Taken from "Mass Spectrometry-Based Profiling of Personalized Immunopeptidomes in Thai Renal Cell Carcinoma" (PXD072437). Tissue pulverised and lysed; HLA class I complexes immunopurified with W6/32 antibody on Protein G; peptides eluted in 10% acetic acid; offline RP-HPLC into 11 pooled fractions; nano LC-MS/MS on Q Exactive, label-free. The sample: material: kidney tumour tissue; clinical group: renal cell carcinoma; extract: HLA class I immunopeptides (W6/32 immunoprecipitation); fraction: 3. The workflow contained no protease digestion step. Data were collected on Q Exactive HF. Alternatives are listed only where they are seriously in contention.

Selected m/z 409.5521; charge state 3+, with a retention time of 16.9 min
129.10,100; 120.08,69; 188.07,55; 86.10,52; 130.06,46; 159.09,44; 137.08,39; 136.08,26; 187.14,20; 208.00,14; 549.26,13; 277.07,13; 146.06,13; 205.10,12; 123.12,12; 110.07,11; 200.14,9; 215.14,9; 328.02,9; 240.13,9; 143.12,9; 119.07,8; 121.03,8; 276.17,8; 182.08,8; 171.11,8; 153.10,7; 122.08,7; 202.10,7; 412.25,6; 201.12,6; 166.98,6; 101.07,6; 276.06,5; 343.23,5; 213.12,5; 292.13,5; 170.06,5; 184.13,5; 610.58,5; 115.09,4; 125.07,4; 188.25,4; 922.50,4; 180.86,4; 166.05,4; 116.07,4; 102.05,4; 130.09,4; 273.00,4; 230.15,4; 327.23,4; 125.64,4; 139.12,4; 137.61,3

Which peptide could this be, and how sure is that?
KTLSTFKESW
Est. probability: 99%

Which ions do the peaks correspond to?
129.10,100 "unassigned"; 120.08,69 "F immonium"; 188.07,55 "unassigned"; 86.10,52 "L/I immonium"; 130.06,46 "unassigned"; 159.09,44 "W immonium"; 137.08,39 "unassigned"; 136.08,26 "unassigned"; 187.14,20 "unassigned"; 208.00,14 "unassigned"; 549.26,13 "y4"; 277.07,13 "unassigned"; 146.06,13 "unassigned"; 205.10,12 "y1"; 123.12,12 "unassigned"; 110.07,11 "unassigned"; 200.14,9 "unassigned"; 215.14,9 "unassigned"; 328.02,9 "unassigned"; 240.13,9 "unassigned"; 143.12,9 "unassigned"; 119.07,8 "unassigned"; 121.03,8 "unassigned"; 276.17,8 "unassigned"; 182.08,8 "unassigned"; 171.11,8 "unassigned"; 153.10,7 "unassigned"; 122.08,7 "unassigned"; 202.10,7 "unassigned"; 412.25,6 "b4-H2O"; 201.12,6 "unassigned"; 166.98,6 "unassigned"; 101.07,6 "unassigned"; 276.06,5 "unassigned"; 343.23,5 "b3"; 213.12,5 "b2-NH3"; 292.13,5 "y2"; 170.06,5 "unassigned"; 184.13,5 "unassigned"; 610.58,5 "unassigned"; 115.09,4 "unassigned"; 125.07,4 "unassigned"; 188.25,4 "unassigned"; 922.50,4 "unassigned"; 180.86,4 "unassigned"; 166.05,4 "unassigned"; 116.07,4 "unassigned"; 102.05,4 "E immonium"; 130.09,4 "unassigned"; 273.00,4 "unassigned"; 230.15,4 "b2"; 327.23,4 "unassigned"; 125.64,4 "unassigned"; 139.12,4 "unassigned"; 137.61,3 "unassigned"

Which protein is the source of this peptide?
Transmembrane protein 35B (TMEM35B, Q8NCS4), residues 144 to 153.

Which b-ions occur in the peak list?
b2 and b3.